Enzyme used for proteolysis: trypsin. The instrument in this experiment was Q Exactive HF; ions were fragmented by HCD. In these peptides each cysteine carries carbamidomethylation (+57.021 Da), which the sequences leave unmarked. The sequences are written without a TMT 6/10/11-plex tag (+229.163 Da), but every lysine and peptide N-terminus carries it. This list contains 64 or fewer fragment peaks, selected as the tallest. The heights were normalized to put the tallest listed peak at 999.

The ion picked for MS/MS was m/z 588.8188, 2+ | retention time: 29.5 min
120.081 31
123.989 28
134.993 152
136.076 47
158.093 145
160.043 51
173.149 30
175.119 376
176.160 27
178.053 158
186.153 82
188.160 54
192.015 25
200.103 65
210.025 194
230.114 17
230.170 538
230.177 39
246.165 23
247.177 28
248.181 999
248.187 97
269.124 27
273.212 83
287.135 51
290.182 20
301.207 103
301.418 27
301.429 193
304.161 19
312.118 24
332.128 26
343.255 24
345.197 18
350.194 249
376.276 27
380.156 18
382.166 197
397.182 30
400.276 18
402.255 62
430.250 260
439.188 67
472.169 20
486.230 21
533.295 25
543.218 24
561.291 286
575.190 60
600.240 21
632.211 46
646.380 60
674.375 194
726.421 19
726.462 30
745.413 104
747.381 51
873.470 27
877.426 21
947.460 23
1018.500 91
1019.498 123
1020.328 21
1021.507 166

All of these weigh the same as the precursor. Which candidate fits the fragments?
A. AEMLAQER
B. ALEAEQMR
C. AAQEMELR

The answer is A. Totals of matched b and y ions: 9 for A, 3 for B and 2 for C.

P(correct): 0.99
Labelled peaks: 175.119: y1; 304.161: y2; 747.381: y6; 301.207: b1; 430.250: b2; 561.291: b3; 674.375: b4; 745.413: b5; 873.470: b6; 158.093: y1-NH3; 287.135: y2-NH3; 486.230: y4-NH3; 273.212: a1; 402.255: a2; 533.295: a3; 646.380: a4; 230.170: whole tag